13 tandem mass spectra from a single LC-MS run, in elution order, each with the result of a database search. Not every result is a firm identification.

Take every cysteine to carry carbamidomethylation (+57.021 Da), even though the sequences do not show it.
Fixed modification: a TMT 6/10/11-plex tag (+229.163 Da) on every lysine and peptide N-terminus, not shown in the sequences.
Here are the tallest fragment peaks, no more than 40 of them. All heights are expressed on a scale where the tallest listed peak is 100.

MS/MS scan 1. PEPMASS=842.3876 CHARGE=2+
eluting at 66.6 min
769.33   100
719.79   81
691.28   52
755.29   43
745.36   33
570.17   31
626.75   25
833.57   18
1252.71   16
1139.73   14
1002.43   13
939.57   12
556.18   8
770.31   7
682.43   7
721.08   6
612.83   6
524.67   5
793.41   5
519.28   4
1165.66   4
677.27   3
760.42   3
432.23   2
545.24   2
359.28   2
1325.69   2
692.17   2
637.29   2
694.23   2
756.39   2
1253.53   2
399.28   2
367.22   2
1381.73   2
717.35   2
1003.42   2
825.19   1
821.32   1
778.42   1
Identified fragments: 432.23 is y4, 545.24 is y5, 682.43 is y6, 939.57 is y8, 1165.66 is y10, 1325.69 is y11, 359.28 is b1, 519.28 is b2, 745.36 is b4, 1002.43 is b6, 1139.73 is b7, 570.17 is b7(2+), 1252.71 is b8, 626.75 is b8(2+), 1381.73 is b9, 691.28 is b9(2+), 719.79 is b10(2+), 769.33 is b11(2+), 833.57 is precursor-H2O(2+), 1003.42 is b6 13C, 1253.53 is b8 13C
Suggested sequence: ECPEPCHIEGVQ - very strong, 99%

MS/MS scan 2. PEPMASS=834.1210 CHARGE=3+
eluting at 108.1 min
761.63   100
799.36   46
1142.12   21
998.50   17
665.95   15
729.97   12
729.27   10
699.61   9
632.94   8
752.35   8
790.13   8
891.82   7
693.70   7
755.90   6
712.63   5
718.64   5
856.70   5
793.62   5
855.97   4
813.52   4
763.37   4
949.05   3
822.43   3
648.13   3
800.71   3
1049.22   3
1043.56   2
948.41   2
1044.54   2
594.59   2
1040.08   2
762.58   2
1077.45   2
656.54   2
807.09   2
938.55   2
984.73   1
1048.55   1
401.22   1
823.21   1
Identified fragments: 1043.56 is y11, 822.43 is b5, 648.13 is b7(2+), 729.27 is b8(2+), 855.97 is b11(2+), 891.82 is b12(2+), 632.94 is b13(3+), 998.50 is b14(2+), 665.95 is b14(3+), 699.61 is b15(3+), 761.63 is b17(3+), 799.36 is b18(3+)
Suggested sequence: NLHLDDKYPGVANVTGEIS - strong, 90%

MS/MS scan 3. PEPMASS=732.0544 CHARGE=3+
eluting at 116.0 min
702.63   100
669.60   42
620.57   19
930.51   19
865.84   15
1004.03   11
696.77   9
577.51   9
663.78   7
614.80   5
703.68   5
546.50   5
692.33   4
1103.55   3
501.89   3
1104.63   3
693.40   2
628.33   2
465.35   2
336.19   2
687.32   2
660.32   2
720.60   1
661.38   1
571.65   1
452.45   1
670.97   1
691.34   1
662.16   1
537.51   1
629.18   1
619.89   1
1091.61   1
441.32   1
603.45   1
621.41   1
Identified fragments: 546.50 is y8(2+), 1103.55 is b8, 865.84 is b12(2+), 620.57 is b10-H2O(2+), 1104.63 is b8 13C
Suggested sequence: TVVVMDDNPGDKEFVA - moderate, 80%; else other - very weak, 20%

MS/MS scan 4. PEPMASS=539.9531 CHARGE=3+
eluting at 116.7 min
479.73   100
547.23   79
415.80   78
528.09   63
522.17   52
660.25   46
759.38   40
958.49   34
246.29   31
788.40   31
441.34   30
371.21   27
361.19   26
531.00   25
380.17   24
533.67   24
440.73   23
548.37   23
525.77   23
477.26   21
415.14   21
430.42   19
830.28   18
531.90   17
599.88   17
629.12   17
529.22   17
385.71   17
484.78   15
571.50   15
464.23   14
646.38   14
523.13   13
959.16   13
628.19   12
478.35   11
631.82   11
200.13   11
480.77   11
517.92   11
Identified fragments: 246.29 is y2, 361.19 is y3, 547.23 is y4, 660.25 is y5, 788.40 is y6, 430.42 is y7(2+), 646.38 is b4, 759.38 is b5, 415.80 is b6(2+), 958.49 is b7, 479.73 is b7(2+), 385.71 is y6-H2O(2+), 548.37 is y4 13C
Suggested sequence: EDATLAQIWDAR - very strong, 99%

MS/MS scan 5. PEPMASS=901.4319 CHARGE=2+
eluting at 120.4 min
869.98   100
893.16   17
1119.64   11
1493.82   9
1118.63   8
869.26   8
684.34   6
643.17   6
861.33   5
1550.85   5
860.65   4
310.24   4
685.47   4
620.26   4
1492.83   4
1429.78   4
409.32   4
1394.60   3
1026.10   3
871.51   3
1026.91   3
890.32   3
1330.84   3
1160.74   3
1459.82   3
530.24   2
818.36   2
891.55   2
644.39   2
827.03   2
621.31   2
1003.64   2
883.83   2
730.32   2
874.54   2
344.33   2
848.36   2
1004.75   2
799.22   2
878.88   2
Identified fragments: 310.24 is y3, 409.32 is y4, 684.34 is y6, 344.33 is b1, 530.24 is b2, 1003.64 is b6, 1118.63 is b7, 1492.83 is b10
Suggested sequence: NWLSCIDM(+15.99)QVGPH - very strong, 99%

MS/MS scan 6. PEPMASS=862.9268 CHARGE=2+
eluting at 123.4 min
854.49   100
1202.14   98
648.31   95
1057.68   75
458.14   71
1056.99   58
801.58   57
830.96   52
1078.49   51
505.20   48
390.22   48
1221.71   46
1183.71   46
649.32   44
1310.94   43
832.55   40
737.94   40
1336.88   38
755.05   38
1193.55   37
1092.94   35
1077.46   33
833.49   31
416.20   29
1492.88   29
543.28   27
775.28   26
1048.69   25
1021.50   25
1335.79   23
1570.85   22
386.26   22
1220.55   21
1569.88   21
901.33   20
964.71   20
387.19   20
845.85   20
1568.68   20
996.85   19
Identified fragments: 390.22 is y3, 505.20 is y4, 1077.46 is y9, 386.26 is b2, 648.31 is b4, 832.55 is b6, 1220.55 is b9, 1335.79 is b10, 649.32 is b4 13C
Suggested sequence: GVFDLAWSDDSQR - very strong, 99%

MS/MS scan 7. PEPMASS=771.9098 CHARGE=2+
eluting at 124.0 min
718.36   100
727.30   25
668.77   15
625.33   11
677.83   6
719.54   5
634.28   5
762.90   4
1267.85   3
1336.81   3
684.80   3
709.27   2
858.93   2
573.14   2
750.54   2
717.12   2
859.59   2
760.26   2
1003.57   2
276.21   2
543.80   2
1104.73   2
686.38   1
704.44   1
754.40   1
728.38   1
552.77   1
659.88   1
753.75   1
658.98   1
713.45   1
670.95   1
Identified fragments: 276.21 is y3, 1003.57 is b7, 1267.85 is b9, 1336.81 is b10-H2O, 762.90 is precursor-H2O(2+)
Suggested sequence: ELTIDTTTYSVA - strong, 90%

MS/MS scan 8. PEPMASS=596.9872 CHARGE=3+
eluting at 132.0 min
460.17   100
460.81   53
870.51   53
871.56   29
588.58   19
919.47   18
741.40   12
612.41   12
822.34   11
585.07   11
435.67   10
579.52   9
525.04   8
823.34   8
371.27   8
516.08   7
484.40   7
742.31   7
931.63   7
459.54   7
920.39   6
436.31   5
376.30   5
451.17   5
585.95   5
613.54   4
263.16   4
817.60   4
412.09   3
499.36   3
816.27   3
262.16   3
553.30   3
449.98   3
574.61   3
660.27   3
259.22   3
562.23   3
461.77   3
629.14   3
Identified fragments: 262.16 is y2, 822.34 is y6, 919.47 is y7, 460.17 is y7(2+), 525.04 is y8(2+), 499.36 is b3, 612.41 is b4, 741.40 is b5, 870.51 is b6, 435.67 is b6(2+), 484.40 is b7(2+), 613.54 is b4 13C, 742.31 is b5 13C, 871.56 is b6 13C, 920.39 is y7 13C
Suggested sequence: LVGLEEPPSWW(+3.99)SR - weak, 45%; else LVGLEEPPSW(+3.99)WSR - weak, 45%; else other - very weak, 10%
The site of the modification is ambiguous.

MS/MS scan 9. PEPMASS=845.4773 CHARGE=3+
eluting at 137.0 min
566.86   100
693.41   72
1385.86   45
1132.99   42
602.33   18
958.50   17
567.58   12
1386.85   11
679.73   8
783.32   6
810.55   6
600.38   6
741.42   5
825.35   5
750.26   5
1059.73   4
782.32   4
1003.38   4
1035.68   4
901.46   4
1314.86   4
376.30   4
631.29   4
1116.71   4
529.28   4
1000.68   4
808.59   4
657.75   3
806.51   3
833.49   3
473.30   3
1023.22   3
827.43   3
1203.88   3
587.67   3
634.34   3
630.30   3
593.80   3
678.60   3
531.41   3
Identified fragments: 529.28 is y4, 600.38 is y5, 901.46 is y8, 1059.73 is y10, 806.51 is b5, 1116.71 is b20(2+), 679.73 is b11-NH3(2+), 808.59 is b14-H2O(2+), 693.41 is y20-H2O(3+) or y20-NH3(3+)
Suggested sequence: LPHNN(+0.98)GVLVSLTSAETAALLQR - moderate, 75%; else LPHN(+0.98)NGVLVSLTSAETAALLQR - very weak, 10%
The site of the modification is ambiguous.

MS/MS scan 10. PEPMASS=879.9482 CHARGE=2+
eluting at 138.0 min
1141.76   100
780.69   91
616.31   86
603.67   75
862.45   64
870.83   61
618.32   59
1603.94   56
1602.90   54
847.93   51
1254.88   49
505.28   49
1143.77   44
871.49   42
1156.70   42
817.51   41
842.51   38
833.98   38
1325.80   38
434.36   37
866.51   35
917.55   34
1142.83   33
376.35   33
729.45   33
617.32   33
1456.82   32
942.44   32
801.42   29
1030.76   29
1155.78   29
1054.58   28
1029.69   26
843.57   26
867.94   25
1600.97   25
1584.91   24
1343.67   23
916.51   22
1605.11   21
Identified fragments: 1054.58 is y8, 1254.88 is y10, 1325.80 is y11, 434.36 is b2, 505.28 is b3, 1343.67 is b10, 1456.82 is b11, 1584.91 is b12, 618.32 is y5 or b4, 1141.76 is y9 or b8, 870.83 is precursor-H2O(2+)
Suggested sequence: GFALSCFQ(+0.98)MALQR - moderate, 75%; else other - very weak, 25%

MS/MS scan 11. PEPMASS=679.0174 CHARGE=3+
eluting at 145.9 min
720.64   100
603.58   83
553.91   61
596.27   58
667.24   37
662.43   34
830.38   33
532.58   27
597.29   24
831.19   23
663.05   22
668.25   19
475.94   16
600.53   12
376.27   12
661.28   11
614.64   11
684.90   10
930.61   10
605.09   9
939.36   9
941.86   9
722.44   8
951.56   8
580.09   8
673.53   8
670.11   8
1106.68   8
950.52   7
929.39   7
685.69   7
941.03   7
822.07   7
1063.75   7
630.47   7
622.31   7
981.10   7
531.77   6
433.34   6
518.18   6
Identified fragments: 596.27 is y5, 667.24 is y6, 830.38 is y7, 929.39 is y8, 1106.68 is b8, 553.91 is b8(2+), 603.58 is b9(2+), 684.90 is b10(2+), 720.64 is b11(2+), 722.44 is a4, 597.29 is y5 13C, 668.25 is y6 13C, 831.19 is y7 13C
Suggested sequence: ELDYLGDAVYAPVHPF - strong, 90%

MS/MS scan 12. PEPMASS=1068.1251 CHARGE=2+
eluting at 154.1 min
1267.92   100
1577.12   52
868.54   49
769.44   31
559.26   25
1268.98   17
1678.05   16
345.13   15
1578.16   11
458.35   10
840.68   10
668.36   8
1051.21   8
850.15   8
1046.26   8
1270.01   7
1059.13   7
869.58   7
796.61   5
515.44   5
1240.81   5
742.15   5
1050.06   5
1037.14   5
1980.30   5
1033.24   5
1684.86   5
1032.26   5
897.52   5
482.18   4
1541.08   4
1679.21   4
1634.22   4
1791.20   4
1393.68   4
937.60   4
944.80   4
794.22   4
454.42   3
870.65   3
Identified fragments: 668.36 is y6, 796.61 is y7, 897.52 is y8, 1267.92 is y11, 1577.12 is y14, 559.26 is b3, 769.44 is b5, 868.54 is b6, 840.68 is a6, 937.60 is a7, 345.13 is y3 or b1, 458.35 is y4 or b2, 1678.05 is y15 or b13, 1059.13 is precursor-H2O(2+), 869.58 is b6 13C, 1268.98 is y11 13C, 1578.16 is y14 13C
Suggested sequence: N(+0.98)ITPLVPSWTQPIIIGR - moderate, 80%; else other - very weak, 20%

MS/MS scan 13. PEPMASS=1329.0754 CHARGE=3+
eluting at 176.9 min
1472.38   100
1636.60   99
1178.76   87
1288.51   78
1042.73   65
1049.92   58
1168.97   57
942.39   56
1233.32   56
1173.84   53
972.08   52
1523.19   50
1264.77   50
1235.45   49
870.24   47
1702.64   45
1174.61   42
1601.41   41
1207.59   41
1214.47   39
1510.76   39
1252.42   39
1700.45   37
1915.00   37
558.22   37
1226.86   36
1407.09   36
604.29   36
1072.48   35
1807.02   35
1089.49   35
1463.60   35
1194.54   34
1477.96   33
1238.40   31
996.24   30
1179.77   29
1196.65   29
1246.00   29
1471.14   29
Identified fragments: no assignments
Suggested sequence: not identified

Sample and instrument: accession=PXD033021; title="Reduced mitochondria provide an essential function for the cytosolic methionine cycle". The sample was obtained from Paratrimastix pyriformis. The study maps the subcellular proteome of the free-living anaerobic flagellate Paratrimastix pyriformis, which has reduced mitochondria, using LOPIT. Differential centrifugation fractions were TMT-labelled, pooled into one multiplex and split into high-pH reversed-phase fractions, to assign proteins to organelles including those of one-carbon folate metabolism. Digested with trypsin. Mass spectrometer Orbitrap Fusion, fragmentation CID. Fragments were measured at unit resolution, so match them within 0.5 m/z.